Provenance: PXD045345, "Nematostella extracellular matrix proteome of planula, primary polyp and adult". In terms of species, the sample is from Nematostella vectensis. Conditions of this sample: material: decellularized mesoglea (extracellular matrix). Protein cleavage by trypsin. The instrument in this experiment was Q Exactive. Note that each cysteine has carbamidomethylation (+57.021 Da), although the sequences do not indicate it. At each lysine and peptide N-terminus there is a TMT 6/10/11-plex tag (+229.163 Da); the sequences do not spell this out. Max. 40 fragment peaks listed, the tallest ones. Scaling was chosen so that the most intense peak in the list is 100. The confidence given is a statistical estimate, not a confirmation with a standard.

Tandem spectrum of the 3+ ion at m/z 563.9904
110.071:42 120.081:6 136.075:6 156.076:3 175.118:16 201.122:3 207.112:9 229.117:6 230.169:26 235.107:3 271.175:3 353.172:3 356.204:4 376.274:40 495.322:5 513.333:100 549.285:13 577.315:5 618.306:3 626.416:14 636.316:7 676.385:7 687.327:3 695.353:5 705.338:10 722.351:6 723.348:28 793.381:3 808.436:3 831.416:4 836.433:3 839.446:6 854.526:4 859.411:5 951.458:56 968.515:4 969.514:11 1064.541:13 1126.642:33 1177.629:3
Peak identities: y1 +K (376.27), y2 +H (513.33), y3 +I (626.42), y5 +DL (854.53), b3 +GFD (549.29), b4 +S (636.32), b5 +S (723.35), b6 +I (836.43), b7 +D (951.46), b8 +L (1064.54), b9 +I (1177.63), y2-18 (495.32), b4-18 (618.31), b5-18 (705.34), a5 (695.35), a6 (808.44), int SI (201.12), int ID (229.12), imm(H) (110.07), imm(F) (120.08), whole tag (230.17)
Rank 1: GFDSSIDLIHK 0.99
Elemental formula: C71[13C]8H126N16[15N]2O22
Mass error: -0.6 ppm
Intensity explained: 74%
Cleavages seen: 8 of 10
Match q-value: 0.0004
Protein: Serine hydrolase domain-containing protein (NEMVEDRAFT_v1g210684, A7SDP4)
Position in protein: 89-99
Observed mass: 1688.949 Da